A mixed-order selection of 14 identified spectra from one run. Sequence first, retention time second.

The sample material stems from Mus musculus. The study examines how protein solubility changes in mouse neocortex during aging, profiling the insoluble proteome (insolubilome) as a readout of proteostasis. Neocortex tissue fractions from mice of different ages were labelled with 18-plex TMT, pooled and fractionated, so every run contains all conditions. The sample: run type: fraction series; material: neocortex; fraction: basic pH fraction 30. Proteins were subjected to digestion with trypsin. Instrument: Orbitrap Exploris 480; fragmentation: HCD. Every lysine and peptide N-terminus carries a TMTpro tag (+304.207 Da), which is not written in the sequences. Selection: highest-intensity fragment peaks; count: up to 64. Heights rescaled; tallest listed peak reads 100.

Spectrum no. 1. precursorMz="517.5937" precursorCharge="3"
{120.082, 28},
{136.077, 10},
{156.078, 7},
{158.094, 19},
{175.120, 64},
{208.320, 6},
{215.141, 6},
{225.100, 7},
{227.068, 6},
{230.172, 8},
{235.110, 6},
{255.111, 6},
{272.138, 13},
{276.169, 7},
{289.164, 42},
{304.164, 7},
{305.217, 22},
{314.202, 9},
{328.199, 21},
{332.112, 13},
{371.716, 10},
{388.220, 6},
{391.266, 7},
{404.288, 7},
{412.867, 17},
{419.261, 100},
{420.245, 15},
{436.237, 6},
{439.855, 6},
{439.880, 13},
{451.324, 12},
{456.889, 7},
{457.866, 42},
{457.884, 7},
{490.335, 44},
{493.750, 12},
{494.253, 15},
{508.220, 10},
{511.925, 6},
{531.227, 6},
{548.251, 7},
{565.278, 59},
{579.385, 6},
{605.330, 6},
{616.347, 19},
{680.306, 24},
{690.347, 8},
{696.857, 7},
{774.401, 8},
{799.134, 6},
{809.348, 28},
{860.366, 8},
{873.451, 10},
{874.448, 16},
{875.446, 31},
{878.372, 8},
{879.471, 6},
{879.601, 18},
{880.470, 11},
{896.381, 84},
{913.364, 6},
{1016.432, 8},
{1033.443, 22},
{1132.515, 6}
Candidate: NVHSEDFENR
Conf.: secure, 99%
Matched peaks: {"imm. F": 120.082, "y1-NH3": 158.094, "y1": 175.120, "int. HS": 225.100, "y2-NH3": 272.138, "y2": 289.164, "cleaved tag": 305.217, "b3²⁺": 328.199, "int. SED": 332.112, "b4²⁺": 371.716, "a1": 391.266, "b1": 419.261, "b5²⁺": 436.237, "a2": 490.335, "b6²⁺": 493.750, "b6²⁺ isotope": 494.253, "y8-H2O²⁺": 508.220, "y4-NH3": 548.251, "y4": 565.278, "y5": 680.306, "y6": 809.348, "y7-H2O": 878.372, "y7": 896.381, "y8": 1033.443, "y9": 1132.515}
Eluted at 19.4 min

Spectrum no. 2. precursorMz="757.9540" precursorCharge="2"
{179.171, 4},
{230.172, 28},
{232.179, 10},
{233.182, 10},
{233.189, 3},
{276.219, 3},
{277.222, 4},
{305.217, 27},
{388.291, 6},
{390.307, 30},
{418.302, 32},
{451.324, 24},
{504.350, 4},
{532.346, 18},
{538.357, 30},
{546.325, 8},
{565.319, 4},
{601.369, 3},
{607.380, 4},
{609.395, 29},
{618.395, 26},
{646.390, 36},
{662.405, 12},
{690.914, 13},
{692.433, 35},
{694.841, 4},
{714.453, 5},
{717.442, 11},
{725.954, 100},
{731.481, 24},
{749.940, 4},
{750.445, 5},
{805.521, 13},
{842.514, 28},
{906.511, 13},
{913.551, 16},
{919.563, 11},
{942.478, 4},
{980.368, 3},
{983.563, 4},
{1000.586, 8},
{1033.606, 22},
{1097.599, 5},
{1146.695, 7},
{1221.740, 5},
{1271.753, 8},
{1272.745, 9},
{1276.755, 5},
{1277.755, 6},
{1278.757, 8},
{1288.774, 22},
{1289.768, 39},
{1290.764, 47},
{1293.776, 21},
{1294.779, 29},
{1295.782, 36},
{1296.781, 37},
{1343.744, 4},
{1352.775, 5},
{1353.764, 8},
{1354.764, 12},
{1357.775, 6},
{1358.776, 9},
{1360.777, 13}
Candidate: LNNLM[Oxidation]ASK
Conf.: secure, 99%
Matched peaks: {"cleaved tag": 305.217, "a1": 390.307, "b1": 418.302, "y1": 451.324, "a2": 504.350, "b2": 532.346, "y2": 538.357, "y3": 609.395, "a3": 618.395, "b3": 646.390, "y4-CH4SO": 692.433, "parent-CH4SO²⁺": 725.954, "y5-CH4SO": 805.521, "b5-CH4SO": 842.514, "b5": 906.511, "b6-CH4SO": 913.551, "y6-CH4SO": 919.563, "y6": 983.563, "b7-CH4SO": 1000.586, "y7-CH4SO": 1033.606, "y7": 1097.599}
Eluted at 65.4 min

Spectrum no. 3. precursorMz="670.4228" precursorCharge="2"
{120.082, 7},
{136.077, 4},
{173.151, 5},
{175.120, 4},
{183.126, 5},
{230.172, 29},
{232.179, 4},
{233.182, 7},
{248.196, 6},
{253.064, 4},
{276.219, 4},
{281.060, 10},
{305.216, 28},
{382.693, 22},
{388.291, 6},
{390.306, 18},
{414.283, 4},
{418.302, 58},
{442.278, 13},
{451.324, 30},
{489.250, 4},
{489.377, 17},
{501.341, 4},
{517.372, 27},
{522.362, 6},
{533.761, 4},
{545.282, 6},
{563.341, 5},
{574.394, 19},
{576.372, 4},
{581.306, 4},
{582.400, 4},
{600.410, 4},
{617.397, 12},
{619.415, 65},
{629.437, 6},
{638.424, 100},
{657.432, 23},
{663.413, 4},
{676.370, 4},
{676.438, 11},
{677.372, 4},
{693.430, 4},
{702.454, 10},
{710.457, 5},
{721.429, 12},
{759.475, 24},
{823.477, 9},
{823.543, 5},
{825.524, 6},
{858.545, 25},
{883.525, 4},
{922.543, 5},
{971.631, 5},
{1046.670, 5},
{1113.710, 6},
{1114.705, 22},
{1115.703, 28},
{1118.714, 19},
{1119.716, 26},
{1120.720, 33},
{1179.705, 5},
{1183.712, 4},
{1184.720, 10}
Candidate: LVGM[Oxidation]PAK
Conf.: secure, 99%
Matched peaks: {"cleaved tag": 305.216, "a1": 390.306, "b1": 418.302, "y1": 451.324, "a2": 489.377, "b2": 517.372, "y2": 522.362, "b3": 574.394, "y3": 619.415, "parent-CH4SO²⁺": 638.424, "b4-CH4SO": 657.432, "a4": 693.430, "y4-CH4SO": 702.454, "b4": 721.429, "y5-CH4SO": 759.475, "y5": 823.477, "b6-CH4SO": 825.524, "y6-CH4SO": 858.545, "y6": 922.543}
Eluted at 78.6 min

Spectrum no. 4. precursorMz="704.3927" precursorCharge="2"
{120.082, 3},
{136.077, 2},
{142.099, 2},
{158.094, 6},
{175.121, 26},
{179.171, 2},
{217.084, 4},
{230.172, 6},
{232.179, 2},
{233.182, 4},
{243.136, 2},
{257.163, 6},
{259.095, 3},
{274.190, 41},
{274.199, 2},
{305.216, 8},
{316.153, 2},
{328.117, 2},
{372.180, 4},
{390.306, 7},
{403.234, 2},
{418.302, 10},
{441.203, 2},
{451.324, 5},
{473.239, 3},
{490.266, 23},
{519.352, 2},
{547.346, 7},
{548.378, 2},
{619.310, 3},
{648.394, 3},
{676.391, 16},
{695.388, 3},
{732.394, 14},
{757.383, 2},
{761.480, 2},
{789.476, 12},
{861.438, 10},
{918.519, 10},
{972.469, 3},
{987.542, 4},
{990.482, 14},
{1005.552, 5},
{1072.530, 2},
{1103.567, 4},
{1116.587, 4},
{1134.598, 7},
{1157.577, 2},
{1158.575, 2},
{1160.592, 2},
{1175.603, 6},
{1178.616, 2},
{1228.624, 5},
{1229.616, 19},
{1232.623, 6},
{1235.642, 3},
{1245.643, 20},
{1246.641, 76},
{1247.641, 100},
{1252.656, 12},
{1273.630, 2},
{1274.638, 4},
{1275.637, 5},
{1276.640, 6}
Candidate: IEELESEVR
Conf.: secure, 99%
Matched peaks: {"y1-NH3": 158.094, "y1": 175.121, "int. ES": 217.084, "int. EL": 243.136, "y2-NH3": 257.163, "int. EE": 259.095, "y2": 274.190, "cleaved tag": 305.216, "int. SEV": 316.153, "int. EEL": 372.180, "a1": 390.306, "y3": 403.234, "b1": 418.302, "y4-NH3": 473.239, "y4": 490.266, "a2": 519.352, "b2": 547.346, "y5": 619.310, "a3": 648.394, "b3": 676.391, "parent-H2O²⁺": 695.388, "y6": 732.394, "a4": 761.480, "b4": 789.476, "y7": 861.438, "b5": 918.519, "y8-H2O": 972.469, "b6-H2O": 987.542, "y8": 990.482, "b6": 1005.552, "b7-H2O": 1116.587, "b7": 1134.598}
Eluted at 88.6 min

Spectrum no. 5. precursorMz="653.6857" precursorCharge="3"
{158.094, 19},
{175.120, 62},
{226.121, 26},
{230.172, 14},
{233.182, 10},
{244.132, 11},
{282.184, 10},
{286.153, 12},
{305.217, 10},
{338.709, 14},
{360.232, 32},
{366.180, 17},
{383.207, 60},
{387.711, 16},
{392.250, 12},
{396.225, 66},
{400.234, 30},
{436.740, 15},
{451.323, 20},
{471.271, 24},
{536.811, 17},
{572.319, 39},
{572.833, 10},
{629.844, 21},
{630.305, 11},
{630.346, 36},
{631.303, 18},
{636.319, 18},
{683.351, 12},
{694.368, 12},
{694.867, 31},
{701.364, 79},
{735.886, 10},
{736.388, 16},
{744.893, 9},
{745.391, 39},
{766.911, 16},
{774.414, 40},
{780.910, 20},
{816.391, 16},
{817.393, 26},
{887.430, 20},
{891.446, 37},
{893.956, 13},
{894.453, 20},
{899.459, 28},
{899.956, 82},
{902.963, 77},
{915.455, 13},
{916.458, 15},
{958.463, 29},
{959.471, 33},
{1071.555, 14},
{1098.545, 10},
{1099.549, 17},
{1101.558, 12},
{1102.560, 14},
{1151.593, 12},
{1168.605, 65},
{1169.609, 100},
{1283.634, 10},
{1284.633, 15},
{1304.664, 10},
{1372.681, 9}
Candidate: SQRDPLAADETAPQR
Conf.: secure, 99%
Matched peaks: {"y1-NH3": 158.094, "y1": 175.120, "int. PQ": 226.121, "int. PLA": 282.184, "y2-NH3": 286.153, "cleaved tag": 305.217, "b3²⁺": 338.709, "y3-NH3": 383.207, "b4-NH3²⁺": 387.711, "b1": 392.250, "b4²⁺": 396.225, "y3": 400.234, "y4": 471.271, "b7²⁺": 536.811, "y5": 572.319, "b9²⁺": 629.844, "y6-H2O": 683.351, "b10²⁺": 694.368, "y6": 701.364, "b11-H2O²⁺": 735.886, "b11-H2O²⁺ isotope": 736.388, "b11²⁺": 744.893, "b4-NH3": 774.414, "y7": 816.391, "y8": 887.430, "y9": 958.463, "y9 isotope": 959.471, "y10": 1071.555, "y11": 1168.605, "y12": 1283.634, "y12 isotope": 1284.633}
Eluted at 32.1 min

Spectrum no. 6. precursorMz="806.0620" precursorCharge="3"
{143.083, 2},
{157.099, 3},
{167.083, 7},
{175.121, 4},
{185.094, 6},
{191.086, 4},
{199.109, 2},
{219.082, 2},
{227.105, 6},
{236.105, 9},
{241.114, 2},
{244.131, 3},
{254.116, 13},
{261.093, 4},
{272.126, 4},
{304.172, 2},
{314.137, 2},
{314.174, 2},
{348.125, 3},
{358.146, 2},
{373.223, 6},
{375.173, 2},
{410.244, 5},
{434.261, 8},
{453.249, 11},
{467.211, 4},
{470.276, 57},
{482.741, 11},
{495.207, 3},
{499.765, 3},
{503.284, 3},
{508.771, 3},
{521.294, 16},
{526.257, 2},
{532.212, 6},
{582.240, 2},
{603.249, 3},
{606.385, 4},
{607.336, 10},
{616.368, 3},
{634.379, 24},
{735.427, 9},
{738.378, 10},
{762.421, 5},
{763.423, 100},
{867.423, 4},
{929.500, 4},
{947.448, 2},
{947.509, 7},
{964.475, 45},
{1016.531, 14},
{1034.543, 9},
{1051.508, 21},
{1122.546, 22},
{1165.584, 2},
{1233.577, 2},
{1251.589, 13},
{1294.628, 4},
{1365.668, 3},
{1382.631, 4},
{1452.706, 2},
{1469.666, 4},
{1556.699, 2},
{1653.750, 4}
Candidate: ESLEPSSMEASPEMHPPTR
Conf.: secure, 99%
Matched peaks: {"int. PS-CO": 157.099, "int. PS-H2O": 167.083, "y1": 175.121, "int. PS": 185.094, "int. SM-CO": 191.086, "int. PT": 199.109, "int. SM": 219.082, "int. EP": 227.105, "int. PSS-H2O": 254.116, "int. ME": 261.093, "int. PSS": 272.126, "y5²⁺": 304.172, "int. EPS": 314.137, "int. SME": 348.125, "int. PEM": 358.146, "y3": 373.223, "b1": 434.261, "y4-NH3": 453.249, "y4": 470.276, "y8²⁺": 482.741, "int. PEMH": 495.207, "b2-H2O": 503.284, "b2": 521.294, "y9²⁺": 526.257, "int. PSSME": 532.212, "int. PSSMEA": 603.249, "a3": 606.385, "y5": 607.336, "b3-H2O": 616.368, "b3": 634.379, "a4": 735.427, "y6": 738.378, "b4": 763.423, "y7": 867.423, "b6-H2O": 929.500, "y8-NH3": 947.448, "b6": 947.509, "y8": 964.475, "b7-H2O": 1016.531, "b7": 1034.543, "y9": 1051.508, "y10": 1122.546, "b8": 1165.584, "y11-H2O": 1233.577, "y11": 1251.589, "b9": 1294.628, "b10": 1365.668, "y12": 1382.631, "b11": 1452.706, "y13": 1469.666, "y14": 1556.699, "y15": 1653.750}
Eluted at 70.3 min

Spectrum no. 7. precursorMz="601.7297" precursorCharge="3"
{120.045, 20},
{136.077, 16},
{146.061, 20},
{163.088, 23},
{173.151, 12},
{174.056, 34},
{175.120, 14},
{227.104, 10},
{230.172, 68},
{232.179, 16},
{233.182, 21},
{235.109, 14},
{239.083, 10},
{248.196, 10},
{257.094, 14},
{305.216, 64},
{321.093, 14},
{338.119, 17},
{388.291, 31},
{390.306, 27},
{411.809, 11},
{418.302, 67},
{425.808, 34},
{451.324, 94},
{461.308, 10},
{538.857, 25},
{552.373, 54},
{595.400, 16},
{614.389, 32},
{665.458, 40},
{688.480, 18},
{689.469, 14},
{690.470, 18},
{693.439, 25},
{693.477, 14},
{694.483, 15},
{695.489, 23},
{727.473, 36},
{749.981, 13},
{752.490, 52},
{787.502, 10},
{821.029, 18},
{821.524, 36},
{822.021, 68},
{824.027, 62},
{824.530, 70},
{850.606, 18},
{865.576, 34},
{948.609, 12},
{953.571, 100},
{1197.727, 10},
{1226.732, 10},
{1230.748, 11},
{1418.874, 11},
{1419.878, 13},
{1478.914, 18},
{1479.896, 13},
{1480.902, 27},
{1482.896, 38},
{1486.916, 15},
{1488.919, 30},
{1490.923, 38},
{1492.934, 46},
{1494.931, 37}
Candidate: IKPELYK
Conf.: secure, 98%
Matched peaks: {"imm. Y": 136.077, "cleaved tag": 305.216, "a1": 390.306, "b1": 418.302, "b2²⁺": 425.808, "y1": 451.324, "b4²⁺": 538.857, "b5²⁺": 595.400, "y2": 614.389, "y6²⁺": 693.439, "y3": 727.473, "b2": 850.606, "y5": 953.571}
Eluted at 79.8 min

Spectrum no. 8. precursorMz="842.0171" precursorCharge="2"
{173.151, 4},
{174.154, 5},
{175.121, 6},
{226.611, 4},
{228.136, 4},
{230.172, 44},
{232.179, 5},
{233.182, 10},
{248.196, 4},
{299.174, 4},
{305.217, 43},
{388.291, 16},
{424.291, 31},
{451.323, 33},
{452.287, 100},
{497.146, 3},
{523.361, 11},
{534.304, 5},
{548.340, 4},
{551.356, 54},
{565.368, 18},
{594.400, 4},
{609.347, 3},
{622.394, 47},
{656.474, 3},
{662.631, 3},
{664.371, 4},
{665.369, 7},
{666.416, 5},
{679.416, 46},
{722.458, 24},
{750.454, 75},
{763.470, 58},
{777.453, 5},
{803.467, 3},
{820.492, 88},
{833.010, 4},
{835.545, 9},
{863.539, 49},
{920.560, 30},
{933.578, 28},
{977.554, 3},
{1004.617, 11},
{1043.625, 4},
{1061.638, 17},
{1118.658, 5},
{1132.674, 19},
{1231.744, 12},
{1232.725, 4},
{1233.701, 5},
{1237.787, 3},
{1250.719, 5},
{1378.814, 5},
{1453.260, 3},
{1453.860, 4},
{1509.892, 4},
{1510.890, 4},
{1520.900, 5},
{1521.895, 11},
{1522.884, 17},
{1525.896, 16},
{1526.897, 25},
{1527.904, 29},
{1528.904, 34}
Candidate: FVAGALGPTNK
Conf.: secure, 99%
Matched peaks: {"int. VAG": 228.136, "int. VAGA": 299.174, "cleaved tag": 305.217, "a1": 424.291, "y1": 451.323, "b1": 452.287, "a2": 523.361, "y2-NH3": 548.340, "b2": 551.356, "y2": 565.368, "a3": 594.400, "b3": 622.394, "y3": 666.416, "b4": 679.416, "a5": 722.458, "b5": 750.454, "y4": 763.470, "y5-NH3": 803.467, "y5": 820.492, "parent-H2O²⁺": 833.010, "a6": 835.545, "b6": 863.539, "b7": 920.560, "y6": 933.578, "y7": 1004.617, "y8-H2O": 1043.625, "y8": 1061.638, "b9": 1118.658, "y9": 1132.674, "y10": 1231.744}
Eluted at 89.2 min

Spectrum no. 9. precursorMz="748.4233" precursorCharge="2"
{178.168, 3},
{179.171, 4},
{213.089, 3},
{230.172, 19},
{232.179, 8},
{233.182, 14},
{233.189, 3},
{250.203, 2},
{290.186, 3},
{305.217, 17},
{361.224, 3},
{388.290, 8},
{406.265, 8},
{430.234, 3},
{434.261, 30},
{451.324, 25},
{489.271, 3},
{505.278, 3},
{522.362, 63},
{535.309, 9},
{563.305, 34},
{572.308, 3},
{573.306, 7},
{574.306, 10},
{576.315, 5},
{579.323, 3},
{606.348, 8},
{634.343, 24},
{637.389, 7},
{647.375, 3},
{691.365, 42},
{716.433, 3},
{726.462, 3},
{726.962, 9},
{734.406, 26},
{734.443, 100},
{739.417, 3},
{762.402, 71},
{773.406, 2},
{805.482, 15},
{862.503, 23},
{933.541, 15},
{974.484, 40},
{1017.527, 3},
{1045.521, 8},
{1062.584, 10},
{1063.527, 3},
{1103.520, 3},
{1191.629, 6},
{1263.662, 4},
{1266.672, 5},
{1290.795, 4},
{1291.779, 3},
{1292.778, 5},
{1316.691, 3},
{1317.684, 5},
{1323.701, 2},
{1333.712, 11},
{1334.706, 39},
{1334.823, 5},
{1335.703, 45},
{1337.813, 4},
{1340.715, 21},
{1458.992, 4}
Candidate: EEAGAPDAK
Conf.: secure, 99%
Matched peaks: {"int. PD": 213.089, "cleaved tag": 305.217, "a1": 406.265, "b1": 434.261, "y1": 451.324, "y2": 522.362, "a2": 535.309, "b2": 563.305, "a3": 606.348, "b3": 634.343, "y3": 637.389, "b4": 691.365, "y4-H2O": 716.433, "a5": 734.406, "y4": 734.443, "parent-H2O²⁺": 739.417, "b5": 762.402, "y5": 805.482, "y6": 862.503, "y7": 933.541, "b7": 974.484, "a8": 1017.527, "b8": 1045.521, "y8": 1062.584}
Eluted at 33.0 min

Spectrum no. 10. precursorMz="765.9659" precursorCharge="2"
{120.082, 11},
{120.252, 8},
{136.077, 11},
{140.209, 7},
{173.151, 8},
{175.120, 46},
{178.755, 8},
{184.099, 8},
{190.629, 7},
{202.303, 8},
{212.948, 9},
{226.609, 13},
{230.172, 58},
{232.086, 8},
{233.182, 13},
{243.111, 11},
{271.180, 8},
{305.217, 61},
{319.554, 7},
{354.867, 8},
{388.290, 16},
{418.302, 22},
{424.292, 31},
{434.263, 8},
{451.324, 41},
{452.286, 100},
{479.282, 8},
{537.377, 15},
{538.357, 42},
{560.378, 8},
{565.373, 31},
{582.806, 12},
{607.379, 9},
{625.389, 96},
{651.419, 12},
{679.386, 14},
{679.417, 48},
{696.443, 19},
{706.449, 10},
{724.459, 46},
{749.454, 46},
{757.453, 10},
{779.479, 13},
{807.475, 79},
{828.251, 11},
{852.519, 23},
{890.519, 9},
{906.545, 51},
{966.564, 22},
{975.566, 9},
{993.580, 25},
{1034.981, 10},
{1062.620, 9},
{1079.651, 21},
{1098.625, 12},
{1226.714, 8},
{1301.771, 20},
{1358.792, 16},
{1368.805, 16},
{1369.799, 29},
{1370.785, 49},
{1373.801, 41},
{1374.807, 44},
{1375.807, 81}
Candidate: FLNQVSSK
Conf.: secure, 99%
Matched peaks: {"imm. F": 120.082, "int. NQ": 243.111, "cleaved tag": 305.217, "a1": 424.292, "y1": 451.324, "b1": 452.286, "a2": 537.377, "y2": 538.357, "b2": 565.373, "y3-H2O": 607.379, "y3": 625.389, "a3": 651.419, "b3": 679.417, "y4-H2O": 706.449, "y4": 724.459, "parent-NH3²⁺": 757.453, "a4": 779.479, "b4": 807.475, "y5": 852.519, "b5": 906.545, "y6": 966.564, "b6-H2O": 975.566, "b6": 993.580, "y7-NH3": 1062.620, "y7": 1079.651}
Eluted at 83.9 min

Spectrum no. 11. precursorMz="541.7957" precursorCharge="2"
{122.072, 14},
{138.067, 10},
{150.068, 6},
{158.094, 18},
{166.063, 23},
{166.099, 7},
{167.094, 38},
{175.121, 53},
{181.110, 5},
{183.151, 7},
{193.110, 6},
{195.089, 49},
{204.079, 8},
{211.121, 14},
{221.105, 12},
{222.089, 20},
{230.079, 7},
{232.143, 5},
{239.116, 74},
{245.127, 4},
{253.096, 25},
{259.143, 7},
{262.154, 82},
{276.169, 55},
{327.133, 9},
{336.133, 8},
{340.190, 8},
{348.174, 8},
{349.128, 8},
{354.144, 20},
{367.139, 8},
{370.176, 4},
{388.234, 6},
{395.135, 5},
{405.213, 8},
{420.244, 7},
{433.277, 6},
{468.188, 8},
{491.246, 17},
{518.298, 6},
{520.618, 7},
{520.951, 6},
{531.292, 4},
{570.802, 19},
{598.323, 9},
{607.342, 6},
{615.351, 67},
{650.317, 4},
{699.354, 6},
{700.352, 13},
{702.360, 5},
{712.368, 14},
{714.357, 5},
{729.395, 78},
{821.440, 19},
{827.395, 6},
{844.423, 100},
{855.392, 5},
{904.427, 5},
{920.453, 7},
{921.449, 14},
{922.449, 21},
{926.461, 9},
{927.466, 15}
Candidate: QSSVDSR
Conf.: probable, 90%
Matched peaks: {"y1-NH3": 158.094, "y1": 175.121, "y2-NH3": 245.127, "y2": 262.154, "b1": 433.277, "b3": 607.342, "y6": 650.317, "b5": 821.440}
Eluted at 11.3 min

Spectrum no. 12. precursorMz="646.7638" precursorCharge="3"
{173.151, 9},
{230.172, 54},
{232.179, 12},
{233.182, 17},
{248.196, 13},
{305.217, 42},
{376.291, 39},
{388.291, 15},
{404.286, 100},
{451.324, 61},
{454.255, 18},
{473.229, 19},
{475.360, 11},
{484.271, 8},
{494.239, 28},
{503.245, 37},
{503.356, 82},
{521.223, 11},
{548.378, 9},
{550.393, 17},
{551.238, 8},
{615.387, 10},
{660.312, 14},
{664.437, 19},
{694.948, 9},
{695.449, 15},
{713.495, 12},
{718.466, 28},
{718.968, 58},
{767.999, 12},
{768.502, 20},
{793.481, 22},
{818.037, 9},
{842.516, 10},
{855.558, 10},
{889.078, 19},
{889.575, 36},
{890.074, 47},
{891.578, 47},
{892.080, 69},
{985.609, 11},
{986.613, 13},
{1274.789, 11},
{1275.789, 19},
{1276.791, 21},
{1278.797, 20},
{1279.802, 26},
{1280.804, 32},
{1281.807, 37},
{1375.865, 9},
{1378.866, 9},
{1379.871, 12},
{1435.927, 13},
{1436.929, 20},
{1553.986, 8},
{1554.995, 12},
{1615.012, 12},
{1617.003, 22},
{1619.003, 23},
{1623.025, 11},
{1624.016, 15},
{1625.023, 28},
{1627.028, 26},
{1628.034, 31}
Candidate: VVPLKENVK
Conf.: secure, 99%
Matched peaks: {"cleaved tag": 305.217, "a1": 376.291, "b1": 404.286, "y1": 451.324, "a2": 475.360, "b2": 503.356, "y2": 550.393, "y3": 664.437, "b7²⁺": 694.948, "b7²⁺ isotope": 695.449, "b4": 713.495, "y7²⁺": 718.466, "y8²⁺": 767.999, "y8²⁺ isotope": 768.502, "y4": 793.481, "int. PLKENV": 985.609, "int. PLKENV isotope": 986.613, "y7": 1435.927, "y7 isotope": 1436.929}
Eluted at 79.0 min

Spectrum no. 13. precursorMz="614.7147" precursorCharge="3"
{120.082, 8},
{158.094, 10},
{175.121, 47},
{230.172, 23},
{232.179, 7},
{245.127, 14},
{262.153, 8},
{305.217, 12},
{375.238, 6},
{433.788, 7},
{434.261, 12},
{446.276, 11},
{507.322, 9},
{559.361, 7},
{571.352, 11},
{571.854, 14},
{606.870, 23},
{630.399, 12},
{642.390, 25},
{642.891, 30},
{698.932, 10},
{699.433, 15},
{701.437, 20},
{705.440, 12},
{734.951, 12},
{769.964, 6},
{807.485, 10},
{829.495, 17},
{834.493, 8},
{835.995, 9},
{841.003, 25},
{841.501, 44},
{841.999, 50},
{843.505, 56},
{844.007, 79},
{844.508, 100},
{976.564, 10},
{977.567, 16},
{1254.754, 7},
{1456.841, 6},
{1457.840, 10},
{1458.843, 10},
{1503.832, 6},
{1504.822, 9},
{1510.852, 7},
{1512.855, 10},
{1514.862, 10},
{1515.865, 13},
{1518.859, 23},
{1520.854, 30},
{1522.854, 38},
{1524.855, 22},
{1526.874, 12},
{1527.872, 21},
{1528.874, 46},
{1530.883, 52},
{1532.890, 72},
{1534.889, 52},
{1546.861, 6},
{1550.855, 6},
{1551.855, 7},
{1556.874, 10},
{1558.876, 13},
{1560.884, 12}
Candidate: EKFQAALALSR
Conf.: secure, 99%
Matched peaks: {"imm. F": 120.082, "y1-NH3": 158.094, "y1": 175.121, "y2-NH3": 245.127, "y2": 262.153, "cleaved tag": 305.217, "y3": 375.238, "b2²⁺": 433.788, "b1": 434.261, "y4": 446.276, "b3²⁺": 507.322, "y5": 559.361, "b4²⁺": 571.352, "b4²⁺ isotope": 571.854, "b5²⁺": 606.870, "y6": 630.399, "b6²⁺": 642.390, "b6²⁺ isotope": 642.891, "b7²⁺": 698.932, "b7²⁺ isotope": 699.433, "y7": 701.437, "y8": 829.495, "y9": 976.564}
Eluted at 87.8 min

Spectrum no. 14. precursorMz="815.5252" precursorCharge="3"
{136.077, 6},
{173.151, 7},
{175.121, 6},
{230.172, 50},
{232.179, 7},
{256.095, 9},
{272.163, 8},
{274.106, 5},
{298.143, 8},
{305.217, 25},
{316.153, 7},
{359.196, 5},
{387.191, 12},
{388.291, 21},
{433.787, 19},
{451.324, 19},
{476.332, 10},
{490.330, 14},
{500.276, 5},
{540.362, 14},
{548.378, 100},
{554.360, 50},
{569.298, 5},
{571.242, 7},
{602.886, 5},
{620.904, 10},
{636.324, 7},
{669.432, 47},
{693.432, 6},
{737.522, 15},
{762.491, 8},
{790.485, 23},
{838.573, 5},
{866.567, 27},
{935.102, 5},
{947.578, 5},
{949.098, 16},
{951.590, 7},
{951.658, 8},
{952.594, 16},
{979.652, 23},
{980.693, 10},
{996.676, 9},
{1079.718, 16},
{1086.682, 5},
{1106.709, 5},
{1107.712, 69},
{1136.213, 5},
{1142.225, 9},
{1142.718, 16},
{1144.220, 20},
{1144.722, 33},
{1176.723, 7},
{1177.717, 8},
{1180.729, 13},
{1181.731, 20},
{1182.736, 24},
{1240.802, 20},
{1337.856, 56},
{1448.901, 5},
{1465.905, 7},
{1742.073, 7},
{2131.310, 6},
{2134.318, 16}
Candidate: KEIQPPYKPK
Conf.: secure, 99%
Matched peaks: {"imm. Y": 136.077, "cleaved tag": 305.217, "b2²⁺": 433.787, "y1": 451.324, "b3²⁺": 490.330, "y2": 548.378, "b4²⁺": 554.360, "b5²⁺": 602.886, "y5²⁺": 620.904, "y6²⁺": 669.432, "int. PYK": 693.432, "b1": 737.522, "int. PPYK": 790.485, "a2": 838.573, "b2": 866.567, "b8²⁺": 949.098, "a3": 951.658, "b3": 979.652, "a4": 1079.718, "b4": 1107.712, "y5": 1240.802, "y6": 1337.856, "y7-NH3": 1448.901, "y7": 1465.905}
Eluted at 63.7 min